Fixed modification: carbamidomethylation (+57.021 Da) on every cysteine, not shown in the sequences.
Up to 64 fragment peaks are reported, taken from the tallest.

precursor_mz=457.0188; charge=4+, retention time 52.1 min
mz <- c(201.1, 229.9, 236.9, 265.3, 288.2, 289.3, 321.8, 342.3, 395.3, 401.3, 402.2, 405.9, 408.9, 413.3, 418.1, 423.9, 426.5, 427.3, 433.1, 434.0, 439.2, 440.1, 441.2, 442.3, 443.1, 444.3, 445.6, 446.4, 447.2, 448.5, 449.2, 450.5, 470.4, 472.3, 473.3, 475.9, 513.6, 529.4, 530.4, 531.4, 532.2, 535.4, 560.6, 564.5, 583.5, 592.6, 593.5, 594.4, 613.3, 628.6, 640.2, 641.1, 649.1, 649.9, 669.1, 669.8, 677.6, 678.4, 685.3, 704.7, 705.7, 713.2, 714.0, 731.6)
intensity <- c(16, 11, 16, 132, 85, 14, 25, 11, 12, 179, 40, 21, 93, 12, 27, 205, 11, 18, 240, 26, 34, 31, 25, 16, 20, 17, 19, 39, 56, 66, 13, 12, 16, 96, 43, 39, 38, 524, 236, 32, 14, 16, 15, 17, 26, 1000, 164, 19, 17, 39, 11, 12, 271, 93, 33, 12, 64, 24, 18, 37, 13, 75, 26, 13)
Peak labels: {"592.6": "b11++", "529.4": "y5", "649.1": "b12++", "433.1": "b12+++ or b8-H2O++", "530.4": "y5 isotope", "401.3": "y3", "265.3": "y5++", "472.3": "y4", "288.2": "y2", "677.6": "b13++", "402.2": "y3 isotope"}
Candidates, best first:
* KLLDEGRAGENIGALLR (near certain)
Modified residues: none | Theoretical neutral mass: 1824.0217 Da | Matched intensity: 62% | Backbone bonds with an ion: 5 of 16 | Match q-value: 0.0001 | Order not shown by the fragments: K1-N11, L16-R17

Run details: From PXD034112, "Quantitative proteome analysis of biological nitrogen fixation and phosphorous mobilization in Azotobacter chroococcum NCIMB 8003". Sample details: organism: Azotobacter chroococcum; strain: NCIMB 8003; material: cells. Digestion was done with trypsin. Instrument: Orbitrap Fusion, CID. Expect fragment mass errors of up to 0.5 m/z.